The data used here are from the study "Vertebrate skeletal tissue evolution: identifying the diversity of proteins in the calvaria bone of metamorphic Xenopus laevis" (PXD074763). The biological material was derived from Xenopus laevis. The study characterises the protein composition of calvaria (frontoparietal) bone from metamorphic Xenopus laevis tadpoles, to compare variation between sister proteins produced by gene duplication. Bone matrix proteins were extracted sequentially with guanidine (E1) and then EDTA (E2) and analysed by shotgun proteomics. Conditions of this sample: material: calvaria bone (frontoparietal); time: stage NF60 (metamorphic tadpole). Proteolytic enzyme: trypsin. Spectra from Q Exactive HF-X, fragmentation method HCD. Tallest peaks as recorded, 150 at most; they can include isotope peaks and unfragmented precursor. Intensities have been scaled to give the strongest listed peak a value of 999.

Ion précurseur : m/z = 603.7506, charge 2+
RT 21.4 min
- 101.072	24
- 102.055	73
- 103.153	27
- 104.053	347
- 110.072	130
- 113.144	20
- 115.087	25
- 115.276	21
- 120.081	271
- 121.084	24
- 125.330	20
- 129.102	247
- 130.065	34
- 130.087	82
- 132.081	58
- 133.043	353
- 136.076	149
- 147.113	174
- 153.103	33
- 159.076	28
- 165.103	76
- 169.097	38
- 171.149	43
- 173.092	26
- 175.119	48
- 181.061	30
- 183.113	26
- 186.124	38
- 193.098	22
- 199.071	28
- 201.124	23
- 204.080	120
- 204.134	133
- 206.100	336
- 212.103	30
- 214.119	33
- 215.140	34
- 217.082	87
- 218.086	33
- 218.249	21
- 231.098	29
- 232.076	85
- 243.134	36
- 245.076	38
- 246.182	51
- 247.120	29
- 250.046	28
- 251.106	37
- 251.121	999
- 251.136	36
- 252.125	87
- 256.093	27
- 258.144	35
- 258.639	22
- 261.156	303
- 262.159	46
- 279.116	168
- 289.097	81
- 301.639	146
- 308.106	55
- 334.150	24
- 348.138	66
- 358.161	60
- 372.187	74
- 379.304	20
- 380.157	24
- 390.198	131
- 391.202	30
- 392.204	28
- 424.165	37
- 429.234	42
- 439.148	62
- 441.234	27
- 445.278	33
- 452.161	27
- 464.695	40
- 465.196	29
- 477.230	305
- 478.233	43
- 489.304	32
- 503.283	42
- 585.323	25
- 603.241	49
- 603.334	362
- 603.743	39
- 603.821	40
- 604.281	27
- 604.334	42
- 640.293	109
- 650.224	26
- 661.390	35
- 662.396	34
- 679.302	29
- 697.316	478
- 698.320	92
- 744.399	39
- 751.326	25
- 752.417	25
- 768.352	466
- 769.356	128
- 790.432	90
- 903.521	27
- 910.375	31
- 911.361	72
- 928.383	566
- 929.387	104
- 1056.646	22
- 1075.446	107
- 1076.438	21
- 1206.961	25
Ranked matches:
* MFC(cam)AGYSEGGK (secure, 99%)
Modified residues: carbamidomethylation on C3
Precursor mass error: +1.8 ppm
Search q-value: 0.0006
Precursor neutral mass: 1205.487 Da
Termini: one end was not made by the enzyme
Stretches of unproven order: none
Matched peaks: 102.055 imm(E); 104.053 imm(M); 120.081 imm(F); 121.084 imm(F) isotope; 129.102 y1-H2O; 130.087 y1-NH3; 133.043 imm(C(cam)); 136.076 imm(Y); 147.113 y1; 186.124 y2-H2O; 199.071 int(SE-H2O); 204.080 int(C(cam)A-CO); 204.134 y2; 217.082 int(SE); 218.086 int(SE) isotope; 232.076 int(C(cam)A); 251.121 a2; 252.125 a2 isotope; 261.156 y3; 262.159 y3 isotope; 279.116 b2; 289.097 int(C(cam)AG); 308.106 int(FC(cam)); 372.187 y4-H2O; 390.198 y4; 391.202 y4 isotope; 439.148 b3; 452.161 int(C(cam)AGY); 464.695 y9^2+; 465.196 y9^2+ isotope; 477.230 y5; 478.233 y5 isotope; 640.293 y6; 679.302 y7-H2O; 697.316 y7; 698.320 y7 isotope; 751.326 y8-NH3; 768.352 y8; 769.356 y8 isotope; 910.375 y9-H2O; 911.361 y9-NH3; 928.383 y9; 929.387 y9 isotope; 1075.446 y10